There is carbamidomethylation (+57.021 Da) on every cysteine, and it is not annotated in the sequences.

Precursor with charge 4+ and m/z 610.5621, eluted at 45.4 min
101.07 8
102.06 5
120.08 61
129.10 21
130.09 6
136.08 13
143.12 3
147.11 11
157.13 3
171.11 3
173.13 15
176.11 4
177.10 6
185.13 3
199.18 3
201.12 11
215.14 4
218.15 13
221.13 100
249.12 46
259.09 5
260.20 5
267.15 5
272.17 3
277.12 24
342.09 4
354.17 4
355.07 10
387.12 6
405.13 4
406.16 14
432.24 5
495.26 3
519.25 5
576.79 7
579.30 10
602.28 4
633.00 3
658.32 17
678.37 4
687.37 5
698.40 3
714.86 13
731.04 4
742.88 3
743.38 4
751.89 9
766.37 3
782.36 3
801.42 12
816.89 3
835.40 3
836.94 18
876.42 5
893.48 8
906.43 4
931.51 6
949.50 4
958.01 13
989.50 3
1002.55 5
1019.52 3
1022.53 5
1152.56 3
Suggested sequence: TFFEELAVEDKQAGEEEKVLK, probability 0.99
Mass error: -1.0 ppm | Species: Homo sapiens | Precursor neutral mass: 2438.219 Da | Residues whose order the peaks leave open: T1-F2, D10-Q12, G14-V19
Ions assigned:
ion	m/z
y1+	147.11
y2+	260.20
y8+	931.51
y9+	1002.55
y12++	687.37
y13++	751.89
y14++	801.42
y15++	836.94
y16++	893.48
y17++	958.01
y18++	1022.53
y19+++	731.04
b2+	249.12
y1-H2O+	129.10
y1-NH3+	130.09
y13-H2O++	742.88
y13-NH3++	743.38
a2+	221.13
int. AV-CO	143.12
int. LA-CO	157.13
int. AV	171.11
int. LA	185.13
int. EE	259.09
int. FE	277.12
int. FEE	406.16
Imm-Q	101.07
Imm-E	102.06
Imm-F	120.08

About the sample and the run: Biological source: Homo sapiens. Sample conditions: strain: HEK293T; medium: DMEM with 10% fetal calf serum and 2 mM glutamine; method: Q Exactive, HCD, label-free. The protein sample was treated with trypsin for digestion. Fragmentation used: HCD.